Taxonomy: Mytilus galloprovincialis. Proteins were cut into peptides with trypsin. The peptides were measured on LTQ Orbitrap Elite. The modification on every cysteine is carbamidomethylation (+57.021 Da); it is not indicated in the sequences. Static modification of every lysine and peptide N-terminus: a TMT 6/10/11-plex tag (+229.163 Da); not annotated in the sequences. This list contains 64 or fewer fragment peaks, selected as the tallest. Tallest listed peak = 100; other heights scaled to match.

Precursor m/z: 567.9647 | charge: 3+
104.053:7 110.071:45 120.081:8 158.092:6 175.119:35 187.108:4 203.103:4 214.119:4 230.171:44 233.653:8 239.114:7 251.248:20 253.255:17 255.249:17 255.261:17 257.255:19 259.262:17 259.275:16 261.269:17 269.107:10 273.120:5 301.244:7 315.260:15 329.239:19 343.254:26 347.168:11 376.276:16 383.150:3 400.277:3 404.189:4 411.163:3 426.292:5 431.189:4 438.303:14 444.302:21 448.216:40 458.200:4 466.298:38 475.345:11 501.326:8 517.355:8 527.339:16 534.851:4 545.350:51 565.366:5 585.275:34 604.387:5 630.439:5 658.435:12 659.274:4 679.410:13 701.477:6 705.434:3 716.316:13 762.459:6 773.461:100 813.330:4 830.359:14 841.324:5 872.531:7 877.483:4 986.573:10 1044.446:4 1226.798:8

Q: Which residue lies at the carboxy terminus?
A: It is arginine (R).

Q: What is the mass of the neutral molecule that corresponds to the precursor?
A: First m/z − 1.00728, then × 3: 1700.872 Da.

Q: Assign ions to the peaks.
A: 175.119 = y1 +R; 347.168 = y3 +GD; 448.216 = y4 +T; 585.275 = y5 +H; 716.316 = y6 +M; 830.359 = y7 +N; 1044.446 = y9 +DV; 343.254 = b1 +I; 444.302 = b2 +T; 545.350 = b3 +T; 658.435 = b4 +L; 773.461 = b5 +D; 872.531 = b6 +V; 986.573 = b7 +N; 158.092 = y1-NH3; 273.120 = y2-NH3; 431.189 = y4-NH3; 813.330 = y7-NH3; 426.292 = b2-H2O; 527.339 = b3-H2O; 315.260 = a1; 517.355 = a3; 630.439 = a4; 203.103 = TT internal; 214.119 = VN internal; 239.114 = HT internal; 269.107 = MH internal; 383.150 = NMH internal; 411.163 = HTGD internal; 104.053 = imm M; 110.071 = imm H; 230.171 = tag ion

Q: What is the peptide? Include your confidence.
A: ITTLDVNMHTGDR [firm, 99%]

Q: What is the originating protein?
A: Low-density lipoprotein receptor-related protein 4 (MGAL_10B090227, A0A8B6H8C3), residues 1069 to 1081 (other genes whose proteins hold it: 1).

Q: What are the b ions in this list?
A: b1, b2, b3, b4, b5, b6 and b7.